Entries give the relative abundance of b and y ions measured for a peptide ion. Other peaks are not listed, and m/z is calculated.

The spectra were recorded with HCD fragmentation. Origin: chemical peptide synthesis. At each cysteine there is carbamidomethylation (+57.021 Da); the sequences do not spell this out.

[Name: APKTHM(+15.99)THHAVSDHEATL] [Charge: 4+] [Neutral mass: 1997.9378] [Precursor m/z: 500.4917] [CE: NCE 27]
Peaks
mz[132.102] = 43 <y1>
mz[169.097] = 7 <b2>
mz[233.150] = 34 <y2>
mz[268.153] = 3 <b5++>
mz[297.192] = 3 <b3>
mz[353.171] = 22 <b9+++>
mz[376.850] = 29 <b10+++>
mz[409.873] = 6 <b11+++>
mz[460.724] = 24 <b8++>
mz[522.913] = 28 <b14+++>
mz[529.253] = 21 <b9++>
mz[540.259] = 8 <y10++>
mz[564.772] = 7 <b10++>
mz[565.927] = 100 <b15+++>
mz[568.258] = 11 <y15+++>
mz[589.606] = 81 <b16+++>
mz[610.957] = 8 <y16+++>
mz[623.288] = 64 <b17+++>
mz[643.307] = 36 <y17+++>
mz[715.336] = 15 <b13++>
mz[772.347] = 10 <y7>
mz[783.865] = 8 <b14++>
mz[848.386] = 3 <b15++>
mz[871.416] = 9 <y8>
mz[942.453] = 6 <y9>

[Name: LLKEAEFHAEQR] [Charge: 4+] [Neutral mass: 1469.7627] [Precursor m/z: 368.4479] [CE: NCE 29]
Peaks
mz[175.119] = 25 <y1>
mz[227.175] = 4 <b2>
mz[303.178] = 30 <y2>
mz[320.662] = 33 <y5++>
mz[394.196] = 41 <y6++>
mz[415.539] = 49 <y10+++>
mz[432.220] = 22 <y3>
mz[453.233] = 62 <y11+++>
mz[458.717] = 14 <y7++>
mz[494.236] = 38 <y8++>
mz[558.757] = 100 <y9++>
mz[622.805] = 45 <y10++>
mz[640.316] = 28 <y5>
mz[787.385] = 11 <y6>
mz[916.427] = 3 <y7>

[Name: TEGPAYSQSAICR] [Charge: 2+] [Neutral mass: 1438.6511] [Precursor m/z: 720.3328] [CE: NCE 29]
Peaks
mz[175.119] = 7 <y1>
mz[231.098] = 19 <b2>
mz[288.119] = 11 <b3>
mz[335.150] = 16 <y2>
mz[448.234] = 12 <y3>
mz[456.209] = 7 <b5>
mz[492.732] = 2 <y8++>
mz[519.271] = 11 <y4>
mz[576.777] = 55 <y10++>
mz[605.288] = 95 <y11++>
mz[606.303] = 30 <y5>
mz[619.272] = 10 <b6>
mz[669.809] = 4 <y12++>
mz[706.304] = 2 <b7>
mz[734.361] = 25 <y6>
mz[821.393] = 100 <y7>
mz[984.457] = 50 <y8>
mz[1055.494] = 15 <y9>
mz[1152.547] = 13 <y10>
mz[1209.568] = 30 <y11>

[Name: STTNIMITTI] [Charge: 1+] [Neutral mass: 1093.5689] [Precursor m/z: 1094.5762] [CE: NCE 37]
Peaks
mz[189.087] = 73 <b2>
mz[404.178] = 100 <b4>
mz[517.262] = 86 <b5>
mz[648.302] = 17 <b6>

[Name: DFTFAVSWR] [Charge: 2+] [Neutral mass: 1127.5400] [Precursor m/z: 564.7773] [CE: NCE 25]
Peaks
mz[175.119] = 9 <y1>
mz[263.103] = 49 <b2>
mz[364.150] = 30 <b3>
mz[433.730] = 11 <y7++>
mz[448.230] = 44 <y3>
mz[547.299] = 52 <y4>
mz[582.256] = 9 <b5>
mz[618.336] = 100 <y5>
mz[765.404] = 77 <y6>
mz[866.452] = 86 <y7>

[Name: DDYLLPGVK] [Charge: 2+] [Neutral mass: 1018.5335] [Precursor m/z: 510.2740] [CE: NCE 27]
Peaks
mz[147.113] = 5 <y1>
mz[200.631] = 1 <y4++>
mz[231.061] = 35 <b2>
mz[246.181] = 2 <y2>
mz[257.173] = 1 <y5++>
mz[303.203] = 5 <y3>
mz[313.715] = 1 <y6++>
mz[394.124] = 47 <b3>
mz[395.247] = 19 <y7++>
mz[400.255] = 100 <y4>
mz[452.761] = 1 <y8++>
mz[507.209] = 14 <b4>
mz[513.340] = 92 <y5>
mz[620.293] = 2 <b5>
mz[626.424] = 78 <y6>
mz[717.345] = 1 <b6>
mz[774.367] = 1 <b7>
mz[789.487] = 44 <y7>
mz[873.435] = 1 <b8>
mz[904.514] = 1 <y8>

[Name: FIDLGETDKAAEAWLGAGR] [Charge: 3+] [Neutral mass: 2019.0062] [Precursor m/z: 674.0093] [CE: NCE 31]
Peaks
mz[175.119] = 4 <y1>
mz[232.140] = 3 <y2>
mz[237.145] = 2 <y5++>
mz[261.160] = 21 <b2>
mz[303.178] = 5 <y3>
mz[330.185] = 3 <y6++>
mz[360.199] = 61 <y4>
mz[376.187] = 48 <b3>
mz[473.283] = 39 <y5>
mz[489.271] = 3 <b4>
mz[546.292] = 3 <b5>
mz[565.309] = 5 <y11++>
mz[581.293] = 1 <b11++>
mz[622.823] = 4 <y12++>
mz[659.362] = 28 <y6>
mz[675.335] = 3 <b6>
mz[681.333] = 3 <b13++>
mz[730.399] = 22 <y7>
mz[737.868] = 7 <y14++>
mz[766.379] = 60 <y15++>
mz[774.372] = 2 <b14++>
mz[822.921] = 34 <y16++>
mz[859.425] = 15 <b16++>
mz[859.442] = 15 <y8>
mz[880.434] = 100 <y17++>
mz[930.479] = 16 <y9>
mz[1001.516] = 17 <y10>
mz[1090.542] = 2 <b10>
mz[1129.611] = 4 <y11>
mz[1161.579] = 3 <b11>
mz[1244.638] = 2 <y12>
mz[1290.621] = 3 <b12>
mz[1345.686] = 2 <y13>
mz[1361.658] = 10 <b13>

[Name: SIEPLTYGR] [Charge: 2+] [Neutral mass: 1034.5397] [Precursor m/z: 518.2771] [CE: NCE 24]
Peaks
mz[201.123] = 47 <b2>
mz[232.140] = 8 <y2>
mz[305.171] = 4 <y5++>
mz[330.166] = 22 <b3>
mz[353.698] = 39 <y6++>
mz[395.204] = 12 <y3>
mz[418.219] = 10 <y7++>
mz[427.219] = 1 <b4>
mz[496.251] = 13 <y4>
mz[540.303] = 1 <b5>
mz[609.336] = 7 <y5>
mz[641.350] = 1 <b6>
mz[706.388] = 100 <y6>
mz[835.431] = 45 <y7>

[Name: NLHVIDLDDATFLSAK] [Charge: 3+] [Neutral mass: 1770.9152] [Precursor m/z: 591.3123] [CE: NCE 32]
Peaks
mz[147.113] = 19 <y1>
mz[218.150] = 19 <y2>
mz[228.134] = 6 <b2>
mz[283.171] = 3 <y5++>
mz[305.182] = 55 <y3>
mz[333.695] = 6 <y6++>
mz[346.690] = 11 <b6++>
mz[365.193] = 50 <b3>
mz[403.232] = 3 <b7++>
mz[418.266] = 44 <y4>
mz[460.745] = 9 <b8++>
mz[464.262] = 56 <b4>
mz[518.259] = 10 <b9++>
mz[553.777] = 1 <b10++>
mz[565.334] = 65 <y5>
mz[577.346] = 34 <b5>
mz[604.301] = 2 <b11++>
mz[654.838] = 3 <y12++>
mz[666.382] = 92 <y6>
mz[692.373] = 100 <b6>
mz[737.419] = 36 <y7>
mz[805.457] = 24 <b7>
mz[852.446] = 38 <y8>
mz[920.484] = 18 <b8>
mz[967.473] = 21 <y9>
mz[1035.510] = 23 <b9>
mz[1080.557] = 1 <y10>
mz[1106.548] = 6 <b10>
mz[1207.595] = 2 <b11>

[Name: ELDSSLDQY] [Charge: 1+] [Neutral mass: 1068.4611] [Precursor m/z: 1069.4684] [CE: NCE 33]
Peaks
mz[182.081] = 32 <y1>
mz[243.134] = 95 <b2>
mz[310.140] = 50 <y2>
mz[358.161] = 100 <b3>
mz[425.167] = 25 <y3>
mz[445.193] = 49 <b4>
mz[532.225] = 59 <b5>
mz[645.309] = 17 <b6>
mz[760.336] = 27 <b7>

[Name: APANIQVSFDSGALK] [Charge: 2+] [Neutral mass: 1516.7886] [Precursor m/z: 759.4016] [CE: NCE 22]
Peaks
mz[147.113] = 8 <y1>
mz[169.097] = 14 <b2>
mz[240.134] = 14 <b3>
mz[260.197] = 8 <y2>
mz[354.177] = 26 <b4>
mz[388.255] = 2 <y4>
mz[467.261] = 50 <b5>
mz[475.287] = 24 <y5>
mz[590.314] = 7 <y6>
mz[595.320] = 23 <b6>
mz[675.357] = 2 <y13++>
mz[694.388] = 28 <b7>
mz[723.883] = 63 <y14++>
mz[737.383] = 12 <y7>
mz[781.420] = 4 <b8>
mz[824.415] = 75 <y8>
mz[923.483] = 54 <y9>
mz[1043.516] = 16 <b10>
mz[1051.542] = 100 <y10>
mz[1164.626] = 29 <y11>
mz[1258.606] = 9 <b13>
mz[1278.669] = 22 <y12>
mz[1349.706] = 23 <y13>
mz[1371.690] = 7 <b14>

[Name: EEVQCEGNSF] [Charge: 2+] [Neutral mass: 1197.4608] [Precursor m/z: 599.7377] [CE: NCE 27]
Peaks
mz[166.086] = 100 <y1>
mz[253.118] = 68 <y2>
mz[259.092] = 43 <b2>
mz[358.161] = 14 <b3>
mz[646.250] = 11 <b5>
mz[713.256] = 11 <y6>
mz[775.293] = 18 <b6>
mz[946.357] = 11 <b8>
mz[1033.389] = 14 <b9>

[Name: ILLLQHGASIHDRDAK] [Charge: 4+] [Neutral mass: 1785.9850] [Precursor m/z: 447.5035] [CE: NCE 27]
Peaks
mz[147.113] = 19 <y1>
mz[218.150] = 29 <y2>
mz[227.175] = 47 <b2>
mz[371.186] = 7 <y6++>
mz[402.871] = 9 <y11+++>
mz[445.557] = 6 <y12+++>
mz[483.252] = 17 <y13+++>
mz[489.278] = 6 <y4>
mz[520.946] = 100 <y14+++>
mz[535.273] = 14 <y10++>
mz[558.641] = 48 <y15+++>
mz[603.802] = 41 <y11++>
mz[604.305] = 30 <y5>
mz[667.832] = 25 <y12++>
mz[724.374] = 31 <y13++>
mz[741.364] = 6 <y6>